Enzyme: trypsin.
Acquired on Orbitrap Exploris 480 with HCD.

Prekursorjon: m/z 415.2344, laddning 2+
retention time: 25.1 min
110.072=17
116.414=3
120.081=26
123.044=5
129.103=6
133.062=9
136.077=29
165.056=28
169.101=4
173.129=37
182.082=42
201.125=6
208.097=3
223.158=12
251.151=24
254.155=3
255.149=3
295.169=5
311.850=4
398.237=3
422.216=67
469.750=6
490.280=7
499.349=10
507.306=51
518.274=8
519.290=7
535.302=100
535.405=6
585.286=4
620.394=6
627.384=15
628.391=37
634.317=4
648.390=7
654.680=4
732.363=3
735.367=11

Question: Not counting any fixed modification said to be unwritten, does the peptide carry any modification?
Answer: No.

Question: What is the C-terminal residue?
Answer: That is tyrosine (Y).

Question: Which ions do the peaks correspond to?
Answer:
- immonium H, 110.072
- immonium Y, 136.077
- y(1), 182.082
- a(2), 223.158
- b(2), 251.151
- y(2), 295.169
- b(4), 422.216
- a(5), 507.306
- b(5)-NH3, 518.274
- b(5), 535.302
- a(6), 620.394
- b(6), 648.390

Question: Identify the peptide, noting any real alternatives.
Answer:
1. HLGNILY, very likely, 90%

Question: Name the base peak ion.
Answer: m/z 535.302: b(5), the first 5 residues (HLGNI), charge 1+.

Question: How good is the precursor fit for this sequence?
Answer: The computed m/z is 415.2320; the error is therefore +5.9 ppm.